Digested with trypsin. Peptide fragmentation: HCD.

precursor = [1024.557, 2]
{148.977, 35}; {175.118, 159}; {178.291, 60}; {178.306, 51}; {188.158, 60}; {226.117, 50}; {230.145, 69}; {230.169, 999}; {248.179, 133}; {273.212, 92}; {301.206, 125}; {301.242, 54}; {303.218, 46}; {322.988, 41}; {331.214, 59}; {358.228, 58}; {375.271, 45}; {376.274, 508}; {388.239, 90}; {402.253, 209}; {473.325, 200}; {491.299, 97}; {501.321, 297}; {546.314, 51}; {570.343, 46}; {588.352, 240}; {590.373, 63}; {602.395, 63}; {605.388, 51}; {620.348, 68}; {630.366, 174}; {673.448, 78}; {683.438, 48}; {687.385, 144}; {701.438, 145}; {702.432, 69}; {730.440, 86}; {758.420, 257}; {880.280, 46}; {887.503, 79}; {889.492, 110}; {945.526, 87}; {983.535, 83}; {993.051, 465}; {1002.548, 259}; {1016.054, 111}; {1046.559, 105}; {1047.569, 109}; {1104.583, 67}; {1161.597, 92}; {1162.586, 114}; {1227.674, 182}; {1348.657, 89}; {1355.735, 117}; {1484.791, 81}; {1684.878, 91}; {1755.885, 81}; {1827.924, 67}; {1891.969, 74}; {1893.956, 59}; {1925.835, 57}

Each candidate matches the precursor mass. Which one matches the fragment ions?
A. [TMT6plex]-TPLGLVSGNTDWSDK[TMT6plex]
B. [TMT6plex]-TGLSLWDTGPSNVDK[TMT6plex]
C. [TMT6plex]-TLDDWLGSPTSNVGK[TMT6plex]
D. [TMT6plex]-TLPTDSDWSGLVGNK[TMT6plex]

Option B.

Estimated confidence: 99%
Interpreted peaks:
ion	m/z
y1	376.27
y2	491.30
y3	590.37
y7	945.53
y8	1046.56
y9	1161.60
b1	331.21
b2	388.24
b3	501.32
b4	588.35
b5	701.44
b6	887.50
b7	1002.55
y4-17	687.39
b4-18	570.34
b5-18	683.44
a1	303.22
a3	473.33
precursor-17^2	1016.05
tag ion	230.17
y8 13C	1047.57